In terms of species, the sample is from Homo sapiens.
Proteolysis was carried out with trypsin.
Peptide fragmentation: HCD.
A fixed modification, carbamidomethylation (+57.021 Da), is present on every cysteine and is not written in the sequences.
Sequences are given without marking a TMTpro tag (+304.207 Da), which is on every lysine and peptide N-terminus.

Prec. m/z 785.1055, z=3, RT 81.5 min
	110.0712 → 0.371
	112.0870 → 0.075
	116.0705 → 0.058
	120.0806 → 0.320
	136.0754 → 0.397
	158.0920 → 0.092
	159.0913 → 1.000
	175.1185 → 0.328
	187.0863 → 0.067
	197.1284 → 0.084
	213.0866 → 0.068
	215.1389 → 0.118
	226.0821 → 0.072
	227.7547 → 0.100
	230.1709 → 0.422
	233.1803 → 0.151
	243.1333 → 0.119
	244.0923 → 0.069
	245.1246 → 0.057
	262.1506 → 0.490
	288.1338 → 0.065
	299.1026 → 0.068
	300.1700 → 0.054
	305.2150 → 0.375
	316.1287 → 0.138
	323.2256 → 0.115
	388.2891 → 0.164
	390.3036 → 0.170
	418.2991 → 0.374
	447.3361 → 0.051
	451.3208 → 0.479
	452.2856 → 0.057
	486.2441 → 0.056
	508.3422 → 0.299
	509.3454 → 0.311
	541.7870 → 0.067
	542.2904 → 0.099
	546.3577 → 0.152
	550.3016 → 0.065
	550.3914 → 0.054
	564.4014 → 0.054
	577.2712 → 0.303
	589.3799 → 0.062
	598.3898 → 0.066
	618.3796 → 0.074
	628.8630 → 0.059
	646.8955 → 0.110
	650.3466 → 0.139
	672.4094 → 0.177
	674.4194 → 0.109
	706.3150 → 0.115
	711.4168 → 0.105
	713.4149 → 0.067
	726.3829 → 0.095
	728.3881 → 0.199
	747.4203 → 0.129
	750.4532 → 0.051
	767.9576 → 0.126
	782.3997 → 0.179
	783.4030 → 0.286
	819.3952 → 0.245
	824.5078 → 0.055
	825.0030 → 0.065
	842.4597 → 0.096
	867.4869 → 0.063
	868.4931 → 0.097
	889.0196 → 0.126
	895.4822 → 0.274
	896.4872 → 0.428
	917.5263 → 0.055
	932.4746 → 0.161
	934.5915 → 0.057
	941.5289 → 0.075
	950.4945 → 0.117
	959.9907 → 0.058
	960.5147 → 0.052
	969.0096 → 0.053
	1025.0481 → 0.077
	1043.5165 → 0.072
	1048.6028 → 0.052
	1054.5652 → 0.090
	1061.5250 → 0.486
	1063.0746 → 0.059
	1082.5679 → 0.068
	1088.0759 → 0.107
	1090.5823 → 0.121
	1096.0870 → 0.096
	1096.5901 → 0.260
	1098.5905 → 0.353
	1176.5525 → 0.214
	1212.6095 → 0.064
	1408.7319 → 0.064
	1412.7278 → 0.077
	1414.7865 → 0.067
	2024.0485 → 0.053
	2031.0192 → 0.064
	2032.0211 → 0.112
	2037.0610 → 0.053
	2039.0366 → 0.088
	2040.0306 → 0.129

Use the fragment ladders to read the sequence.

Given a precursor m/z of 785.1055 and a charge of 3+, the neutral mass equals 2352.295 Da.

Here is the y series, read from the C-terminus and starting from water plus a proton (19.018):
y1 175.1185: +156.1007 = R
y2 262.1506: +87.0321 = S
y4 577.2712: +315.1206 = a gap consistent with E + W
y5 706.3150: +129.0438 = E
y6 819.3952: +113.0802 = L/I
y7 932.4746: +113.0794 = L/I
y8 1061.5250: +129.0504 = E
y9 1176.5525: +115.0275 = D
Subtracting the last y ion from MH+: 1176.75 = a gap, not read here

Beginning at a proton (1.007), read the b ions from the N-terminus:
b1 418.2991: +417.2918 = L/I with the terminal +304.21
b2 546.3577: +128.0586 = Q
b3 674.4194: +128.0617 = Q

From b 674.4194, y 1176.5525 and the neutral mass: 503.34 = a gap consistent with A + K(+304.21)

Together the steps give LQQ[503.34 Da]DELLE[315.1206 Da]SR, with each open stretch written as its mass. I and L are not distinguished.

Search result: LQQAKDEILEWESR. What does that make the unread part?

The gap of 503.34 is AK[TMTpro], calculated 503.339.
The gap of 315.1206 is WE, calculated 315.122.
Its calculated mass is 2352.293 Da, and the precursor gives 2352.295.

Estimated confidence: secure
Assignments: 112.0870 imm(R-NH3), 158.0920 y1-NH3, 159.0913 imm(W), 175.1185 y1, 245.1246 y2-NH3, 262.1506 y2, 305.2150 cleaved tag, 390.3036 a1, 418.2991 b1, 546.3577 b2, 577.2712 y4, 589.3799 b5++, 646.8955 b6++, 674.4194 b3, 706.3150 y5, 711.4168 b7++, 767.9576 b8++, 819.3952 y6, 824.5078 b9++, 825.0030 b9++ iso1, 889.0196 b10++, 895.4822 y12-H2O++, 932.4746 y7, 959.9907 y13-NH3++, 1043.5165 y8-H2O, 1061.5250 y8, 1176.5525 y9